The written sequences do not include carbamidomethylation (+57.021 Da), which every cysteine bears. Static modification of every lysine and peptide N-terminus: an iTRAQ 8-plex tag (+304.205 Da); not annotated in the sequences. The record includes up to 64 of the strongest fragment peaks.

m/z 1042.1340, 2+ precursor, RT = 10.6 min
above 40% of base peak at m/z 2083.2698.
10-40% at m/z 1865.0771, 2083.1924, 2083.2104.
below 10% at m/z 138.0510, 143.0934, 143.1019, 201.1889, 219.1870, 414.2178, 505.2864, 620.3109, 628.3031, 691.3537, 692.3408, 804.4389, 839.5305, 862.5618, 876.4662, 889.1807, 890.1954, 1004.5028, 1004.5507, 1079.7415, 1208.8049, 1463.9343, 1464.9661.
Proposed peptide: AEDALAEPVKK
Confidence: confident, 99%
Monoisotopic mass: 2082.2453 Da | Cleavages seen: 6 of 10 | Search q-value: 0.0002 | Measured neutral mass: 2082.253 Da
Marked peaks: {"1079.7415": "y4", "1208.8049": "y5 +E", "1463.9343": "y8 +ALA", "505.2864": "b2 +AE", "620.3109": "b3 +D", "691.3537": "b4 +A", "804.4389": "b5 +L", "1004.5028": "b7 +AE"}

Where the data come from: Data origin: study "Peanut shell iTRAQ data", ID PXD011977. Sample organism: Arachis hypogaea. Sample details: run type: fraction series; material: shell; extract: high-pH reversed-phase peptide fraction; itraq channels: mixed treatment conditions. Protease used: trypsin. Run on TripleTOF 5600.